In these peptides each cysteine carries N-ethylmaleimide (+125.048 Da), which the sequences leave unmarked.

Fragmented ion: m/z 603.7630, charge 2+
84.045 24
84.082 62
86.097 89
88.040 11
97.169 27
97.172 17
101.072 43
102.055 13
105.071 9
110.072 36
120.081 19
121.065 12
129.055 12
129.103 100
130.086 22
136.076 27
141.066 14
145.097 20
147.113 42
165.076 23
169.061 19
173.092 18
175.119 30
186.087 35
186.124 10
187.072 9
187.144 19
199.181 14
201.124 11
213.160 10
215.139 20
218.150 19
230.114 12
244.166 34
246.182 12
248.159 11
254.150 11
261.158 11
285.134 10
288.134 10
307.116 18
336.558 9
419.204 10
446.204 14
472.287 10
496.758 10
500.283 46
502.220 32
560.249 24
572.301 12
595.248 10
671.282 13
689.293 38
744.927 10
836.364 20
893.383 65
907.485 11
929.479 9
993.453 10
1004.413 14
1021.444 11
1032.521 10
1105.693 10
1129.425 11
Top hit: ANQGFENCAK
Probability correct: 0.99
Chemical formula: C50H75N15O18S
Monoisotopic mass: 1205.5135 Da
Precursor mass error: -1.7 ppm
Bond coverage: 8 of 9
Stretches of unproven order: A1-N2
Peak labels:
  129.103 y1-H2O
  893.383 y7
  84.082 imm. K-NH3
  101.072 imm. Q
  147.113 y1
  689.293 y5
  186.087 b2
  502.220 y8-H2O++
  84.045 imm. E-H2O
  560.249 y4
  130.086 y1-NH3
  836.364 y6
  169.061 b2-NH3
  120.081 imm. F
  218.150 y2
  1004.413 y8-NH3
  446.204 y3
  102.055 imm. E
  671.282 y5-H2O
  1021.444 y8
  201.124 y2-NH3
  595.248 precursor-NH3++

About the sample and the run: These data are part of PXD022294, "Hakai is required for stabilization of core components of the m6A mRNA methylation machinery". This sample is of Drosophila melanogaster origin. Sample details: strain: S2R+; material: cells; genotype: control knockdown (lacZ dsRNA). Peptides were generated by digestion with trypsin. Acquisition details: instrument Q Exactive Plus, fragmentation HCD.